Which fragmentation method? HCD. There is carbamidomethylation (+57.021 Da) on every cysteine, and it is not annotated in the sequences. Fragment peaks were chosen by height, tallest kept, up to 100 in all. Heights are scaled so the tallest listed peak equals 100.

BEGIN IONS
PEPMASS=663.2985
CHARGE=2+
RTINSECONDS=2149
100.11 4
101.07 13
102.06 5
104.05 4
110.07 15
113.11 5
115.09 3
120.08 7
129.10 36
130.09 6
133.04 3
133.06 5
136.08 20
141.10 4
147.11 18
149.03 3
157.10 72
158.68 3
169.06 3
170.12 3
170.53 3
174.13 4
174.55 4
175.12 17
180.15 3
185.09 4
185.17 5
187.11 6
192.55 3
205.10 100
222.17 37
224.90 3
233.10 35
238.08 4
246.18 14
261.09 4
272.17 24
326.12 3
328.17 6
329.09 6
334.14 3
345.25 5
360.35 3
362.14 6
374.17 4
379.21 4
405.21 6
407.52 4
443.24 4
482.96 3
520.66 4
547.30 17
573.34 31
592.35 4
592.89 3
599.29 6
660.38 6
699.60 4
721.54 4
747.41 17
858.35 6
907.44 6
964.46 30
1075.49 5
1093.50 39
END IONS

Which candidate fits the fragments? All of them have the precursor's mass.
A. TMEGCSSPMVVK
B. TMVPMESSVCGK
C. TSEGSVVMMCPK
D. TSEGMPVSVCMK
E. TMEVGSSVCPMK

A
How many b and y ions match? 11 for A, 3 for B, 1 for C, 1 for D and 5 for E.

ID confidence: almost certain
Marked peaks:
immonium E	102.06
immonium M	104.05
y1-H2O	129.10
y1-NH3	130.09
immonium C(cam)	133.04
y1	147.11
int. SP-CO	157.10
int. SP	185.09
a2	205.10
b2	233.10
y2	246.18
int. ME	261.09
int. PMV	328.17
a3	334.14
y3	345.25
b3	362.14
y5	573.34
y6	660.38
y7	747.41
y8	907.44
y9	964.46
y10-H2O	1075.49
y10	1093.50